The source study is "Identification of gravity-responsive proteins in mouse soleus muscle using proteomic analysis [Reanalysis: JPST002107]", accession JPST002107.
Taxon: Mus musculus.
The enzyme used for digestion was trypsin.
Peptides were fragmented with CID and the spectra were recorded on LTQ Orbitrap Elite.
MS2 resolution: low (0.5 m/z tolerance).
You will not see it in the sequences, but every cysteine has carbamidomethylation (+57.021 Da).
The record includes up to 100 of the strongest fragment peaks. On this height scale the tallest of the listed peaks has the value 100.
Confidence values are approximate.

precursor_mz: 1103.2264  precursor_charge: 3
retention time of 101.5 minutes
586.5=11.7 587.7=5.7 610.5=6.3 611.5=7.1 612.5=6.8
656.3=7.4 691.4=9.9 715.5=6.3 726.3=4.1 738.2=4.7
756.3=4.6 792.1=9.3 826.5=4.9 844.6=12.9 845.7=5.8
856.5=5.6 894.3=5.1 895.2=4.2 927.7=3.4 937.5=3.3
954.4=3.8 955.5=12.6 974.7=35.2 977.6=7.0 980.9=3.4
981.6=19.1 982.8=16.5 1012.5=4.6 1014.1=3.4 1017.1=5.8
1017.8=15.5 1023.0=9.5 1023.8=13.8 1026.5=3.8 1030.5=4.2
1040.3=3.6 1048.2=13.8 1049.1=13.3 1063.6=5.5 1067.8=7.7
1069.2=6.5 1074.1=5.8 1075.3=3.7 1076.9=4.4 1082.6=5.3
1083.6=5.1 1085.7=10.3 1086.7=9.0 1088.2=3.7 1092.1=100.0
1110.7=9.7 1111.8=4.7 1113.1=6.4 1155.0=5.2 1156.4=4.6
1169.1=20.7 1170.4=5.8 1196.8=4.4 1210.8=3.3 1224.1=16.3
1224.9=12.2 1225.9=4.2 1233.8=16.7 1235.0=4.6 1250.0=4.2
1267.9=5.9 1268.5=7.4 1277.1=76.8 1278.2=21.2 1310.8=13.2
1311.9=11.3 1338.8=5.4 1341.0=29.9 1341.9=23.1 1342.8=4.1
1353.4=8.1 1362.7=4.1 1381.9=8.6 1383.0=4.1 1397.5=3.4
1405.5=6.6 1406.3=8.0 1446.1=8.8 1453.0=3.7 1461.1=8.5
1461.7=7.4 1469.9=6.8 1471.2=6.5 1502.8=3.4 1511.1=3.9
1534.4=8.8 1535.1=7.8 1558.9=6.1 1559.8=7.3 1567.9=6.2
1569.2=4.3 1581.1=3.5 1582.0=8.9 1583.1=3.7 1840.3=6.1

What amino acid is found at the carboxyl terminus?
Arginine, written R.

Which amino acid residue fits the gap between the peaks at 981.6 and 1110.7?
A difference of 129.1 is observed; it matches glutamate (E), residue mass 129.0.

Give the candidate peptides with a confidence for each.
QIEQEKSELQAALEEAEASLEHEEGKILR
Assignment confidence: 99%

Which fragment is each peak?
586.5 → y5
715.5 → y6
844.6 → y7
981.6 → y8
1110.7 → y9
1310.8 → y11
1381.9 → y12
691.4 → y12^2
1582.0 → y14
1048.2 → y19^2
1341.0 → y24^2
1405.5 → y25^2
1023.0 → y27^3
1085.7 → b9
610.5 → b5-18
1338.8 → b12-17
845.7 → y7 iso1
1086.7 → b9 iso1
1111.8 → y9 iso1
1311.9 → y11 iso1
1383.0 → y12 iso1
1583.1 → y14 iso1